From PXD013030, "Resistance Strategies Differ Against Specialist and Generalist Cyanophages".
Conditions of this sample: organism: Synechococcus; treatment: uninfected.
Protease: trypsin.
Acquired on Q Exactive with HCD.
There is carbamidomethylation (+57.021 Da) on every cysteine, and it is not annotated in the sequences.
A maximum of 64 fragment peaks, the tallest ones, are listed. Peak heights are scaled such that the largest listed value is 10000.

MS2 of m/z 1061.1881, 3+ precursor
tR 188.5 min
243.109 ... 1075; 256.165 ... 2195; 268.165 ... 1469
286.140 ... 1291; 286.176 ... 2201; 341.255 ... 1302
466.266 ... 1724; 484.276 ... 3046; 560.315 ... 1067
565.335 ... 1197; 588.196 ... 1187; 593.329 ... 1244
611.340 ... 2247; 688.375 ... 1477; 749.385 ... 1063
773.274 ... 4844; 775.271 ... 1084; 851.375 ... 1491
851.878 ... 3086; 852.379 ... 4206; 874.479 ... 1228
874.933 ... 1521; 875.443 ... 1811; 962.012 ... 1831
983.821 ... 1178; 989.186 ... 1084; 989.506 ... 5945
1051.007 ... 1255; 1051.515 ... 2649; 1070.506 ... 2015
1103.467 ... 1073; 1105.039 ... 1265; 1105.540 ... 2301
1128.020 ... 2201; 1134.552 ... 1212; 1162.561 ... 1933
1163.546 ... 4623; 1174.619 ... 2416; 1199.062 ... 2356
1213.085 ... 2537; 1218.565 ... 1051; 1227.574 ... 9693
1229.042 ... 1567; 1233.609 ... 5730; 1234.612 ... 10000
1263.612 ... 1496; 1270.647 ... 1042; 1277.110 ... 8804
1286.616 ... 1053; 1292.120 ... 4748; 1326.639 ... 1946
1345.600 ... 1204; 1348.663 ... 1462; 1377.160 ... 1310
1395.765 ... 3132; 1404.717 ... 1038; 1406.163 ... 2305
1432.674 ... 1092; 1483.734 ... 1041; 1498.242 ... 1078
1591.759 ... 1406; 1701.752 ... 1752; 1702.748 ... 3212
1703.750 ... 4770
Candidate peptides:
1) SVIT(+27.99)TVVGAADSASRFPSASDMESVQGSIQR [very low, 20%]
2) S(+27.99)VITTVVGAADSASRFPSASDMESVQGSIQR [very low, 15%]
3) something else [medium, 65%]
Observed mass: 3180.542 Da
Assigned peaks, assuming the first:
  560.32 y5+
  688.38 y6+
  874.48 y8+
  1134.55 y10+
  1591.76 y15+
  1070.51 y20++
  1128.02 y21++
  1163.55 y22++
  1199.06 y23++
  1227.57 y24++
  1277.11 y25++
  1326.64 y26++
  1377.16 y27++
  1498.24 y29++
  1218.57 y24-H2O++
  1432.67 y28-H2O++
  611.34 b6-H2O+
  256.17 VVG internal